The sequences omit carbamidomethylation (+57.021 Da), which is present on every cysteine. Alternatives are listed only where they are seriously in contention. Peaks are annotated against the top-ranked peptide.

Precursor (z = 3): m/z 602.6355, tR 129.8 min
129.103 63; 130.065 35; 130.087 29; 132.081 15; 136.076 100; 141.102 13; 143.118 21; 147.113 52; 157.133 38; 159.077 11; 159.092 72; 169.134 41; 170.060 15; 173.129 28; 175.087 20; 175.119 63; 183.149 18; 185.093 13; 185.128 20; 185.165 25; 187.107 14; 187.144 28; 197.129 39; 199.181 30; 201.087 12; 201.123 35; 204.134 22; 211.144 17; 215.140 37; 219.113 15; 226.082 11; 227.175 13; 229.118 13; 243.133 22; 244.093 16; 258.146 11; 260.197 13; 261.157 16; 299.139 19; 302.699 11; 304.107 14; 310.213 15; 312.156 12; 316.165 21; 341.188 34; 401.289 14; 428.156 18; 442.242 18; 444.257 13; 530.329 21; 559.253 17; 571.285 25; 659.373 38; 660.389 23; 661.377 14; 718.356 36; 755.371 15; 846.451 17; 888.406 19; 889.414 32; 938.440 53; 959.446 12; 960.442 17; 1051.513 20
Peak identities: y1+ +K (147.113); y2+ +G (204.134); y4+ +TH (442.242); y5+ +E (571.285); y6+ +F (718.356); y8+ +GY (938.440); y9+ +L (1051.513); b2+ +LW(ox) (316.165); b4+ +QD (559.253); b6+ +PV (755.371); y1-H2O+ (129.103); y1-NH3+ (130.087); y2-NH3+ (187.107); PVL internal (310.213); DPV internal (312.156); Imm-Y (136.076); Imm-W (159.092)
Peptide: LW(ox)QDPVLGYFETHGK
Confidence: moderate

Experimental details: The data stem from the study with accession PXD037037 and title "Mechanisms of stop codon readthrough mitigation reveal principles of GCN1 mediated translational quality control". Species in the dataset: Caenorhabditis elegans and Homo sapiens. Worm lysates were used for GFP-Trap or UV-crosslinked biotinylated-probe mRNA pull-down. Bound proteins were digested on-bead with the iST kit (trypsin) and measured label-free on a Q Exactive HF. Proteolytic enzyme: trypsin. Instrument: Q Exactive HF; fragmentation: HCD.